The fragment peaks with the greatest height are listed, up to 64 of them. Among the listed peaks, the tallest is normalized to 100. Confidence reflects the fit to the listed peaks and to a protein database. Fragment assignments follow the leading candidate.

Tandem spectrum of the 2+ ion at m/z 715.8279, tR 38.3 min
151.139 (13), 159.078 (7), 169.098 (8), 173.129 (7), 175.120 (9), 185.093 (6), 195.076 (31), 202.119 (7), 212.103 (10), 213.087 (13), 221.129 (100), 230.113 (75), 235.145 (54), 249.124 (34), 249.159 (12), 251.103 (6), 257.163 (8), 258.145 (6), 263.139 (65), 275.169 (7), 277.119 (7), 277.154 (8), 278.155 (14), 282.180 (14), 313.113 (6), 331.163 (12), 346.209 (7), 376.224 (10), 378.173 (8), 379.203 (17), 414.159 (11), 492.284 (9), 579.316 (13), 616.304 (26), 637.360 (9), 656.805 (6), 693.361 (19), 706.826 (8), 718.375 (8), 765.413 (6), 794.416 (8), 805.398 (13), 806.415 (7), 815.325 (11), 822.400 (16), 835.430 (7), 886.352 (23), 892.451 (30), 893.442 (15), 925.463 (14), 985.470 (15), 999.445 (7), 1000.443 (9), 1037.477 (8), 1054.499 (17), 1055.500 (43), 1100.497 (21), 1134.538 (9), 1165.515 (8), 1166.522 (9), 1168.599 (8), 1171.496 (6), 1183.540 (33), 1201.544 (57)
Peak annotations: {"278.16": "y2 +MK", "379.20": "y3 +T", "492.28": "y4 +L", "579.32": "y5 +S", "693.36": "y6 +N", "822.40": "y7 +E", "985.47": "y8 +Y", "1100.50": "y9 +D", "1201.54": "y10 +T", "230.11": "b2 +TQ", "331.16": "b3 +T", "1183.54": "y10-H2O", "212.10": "b2-H2O", "213.09": "b2-NH3", "202.12": "a2", "706.83": "parent-H2O++"}
Best hit: TQTDYENSLTMK
Match confidence: very strong, 99%
Formula: C59H95N15O24S | Backbone bonds with an ion: 9 of 11 | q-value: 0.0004 | Protein: Anoctamin-6 (ANO6, Q4KMQ2) | Species: Homo sapiens | Precursor neutral mass: 1429.641 Da | Residues the ladder does not order: T1-Q2, M11-K12

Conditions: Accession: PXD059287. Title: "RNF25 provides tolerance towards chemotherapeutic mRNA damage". Species sampled: Homo sapiens. The sample: strain: HAP1; material: cells; dose: 5 µM; time: 4 hours; extract: diGly (ubiquitin remnant) peptide enrichment. The peptides come from proteins digested with trypsin. Fragment spectra were generated by HCD and measured on Q Exactive Plus.